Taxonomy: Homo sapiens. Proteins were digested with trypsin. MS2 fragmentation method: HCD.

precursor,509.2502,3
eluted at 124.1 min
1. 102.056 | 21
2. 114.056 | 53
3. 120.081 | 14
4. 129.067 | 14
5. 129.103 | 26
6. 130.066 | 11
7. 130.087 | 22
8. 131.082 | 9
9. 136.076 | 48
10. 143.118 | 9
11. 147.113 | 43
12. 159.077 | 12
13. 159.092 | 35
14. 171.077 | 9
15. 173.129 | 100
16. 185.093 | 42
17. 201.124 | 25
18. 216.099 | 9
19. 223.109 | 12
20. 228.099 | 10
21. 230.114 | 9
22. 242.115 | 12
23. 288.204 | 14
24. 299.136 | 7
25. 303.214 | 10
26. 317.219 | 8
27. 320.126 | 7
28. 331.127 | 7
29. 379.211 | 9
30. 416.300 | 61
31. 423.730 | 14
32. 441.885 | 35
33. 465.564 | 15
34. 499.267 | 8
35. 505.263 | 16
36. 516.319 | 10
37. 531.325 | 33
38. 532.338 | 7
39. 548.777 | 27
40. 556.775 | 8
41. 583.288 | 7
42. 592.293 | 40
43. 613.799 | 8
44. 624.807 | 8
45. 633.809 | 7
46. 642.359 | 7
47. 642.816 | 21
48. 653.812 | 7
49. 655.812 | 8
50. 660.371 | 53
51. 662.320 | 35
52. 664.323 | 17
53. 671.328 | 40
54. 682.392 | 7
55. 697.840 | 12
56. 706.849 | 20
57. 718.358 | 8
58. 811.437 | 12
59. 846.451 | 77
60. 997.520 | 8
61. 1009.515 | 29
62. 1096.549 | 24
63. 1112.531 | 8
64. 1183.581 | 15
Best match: [Acetyl]-AAGTSSYWEDLRK (almost certain, 99%)
Modified residues: acetylation on the N-terminus
Calculated monoisotopic mass: 1524.7209 Da
Explained intensity: 68%
Bond coverage: 12 of 12
Source protein: Golgi SNAP receptor complex member 1 (GOSR1, O95249)
Neutral mass: 1524.729 Da
Marked peaks:
m/z 102.056: E immonium
m/z 114.056: b1+
m/z 129.067: int. AG
m/z 129.103: y1-H2O+
m/z 130.087: y1-NH3+
m/z 131.082: int. GT-CO
m/z 136.076: Y immonium
m/z 147.113: y1+
m/z 159.077: int. GT
m/z 159.092: W immonium
m/z 185.093: b2+
m/z 230.114: int. AGT
m/z 242.115: b3+
m/z 303.214: y2+
m/z 416.300: y3+
m/z 423.730: y6++
m/z 505.263: y7++
m/z 531.325: y4+
m/z 548.777: y8++
m/z 583.288: y9-H2O++
m/z 592.293: y9++
m/z 633.809: y10-H2O++
m/z 642.359: y5-H2O+
m/z 642.816: y10++
m/z 660.371: y5+
m/z 662.320: y11-H2O++
m/z 671.328: y11++
m/z 697.840: y12-H2O++
m/z 706.849: y12++
m/z 846.451: y6+
m/z 1009.515: y7+
m/z 1096.549: y8+
m/z 1183.581: y9+